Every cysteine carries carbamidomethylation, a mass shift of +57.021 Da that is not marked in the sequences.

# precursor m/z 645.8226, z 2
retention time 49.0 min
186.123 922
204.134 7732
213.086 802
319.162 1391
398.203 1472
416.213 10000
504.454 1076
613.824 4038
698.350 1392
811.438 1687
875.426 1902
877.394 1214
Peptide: KGDLSNM[Oxidation]IPDGK
Chance of being right: 0.90
Modified residues: oxidation on M7; Share of listed intensity explained: 88%
Ions assigned:
186.123 922 <b2>
204.134 7732 <y2>
213.086 802 <int PD>
319.162 1391 <y3>
398.203 1472 <y4-H2O>
416.213 10000 <y4>
504.454 1076 <?>
613.824 4038 <prec-CH4SO++>
698.350 1392 <b7-CH4SO>
811.438 1687 <?>
875.426 1902 <b8>
877.394 1214 <?>

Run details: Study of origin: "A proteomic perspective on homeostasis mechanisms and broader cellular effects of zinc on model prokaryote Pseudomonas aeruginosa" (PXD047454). The sample material stems from Pseudomonas aeruginosa PAO1. The sample: material: cells; medium: M9 minimal medium; time: 16 h (mid-log phase). Protein cleavage by trypsin. The experiment used Q Exactive as its mass spectrometer.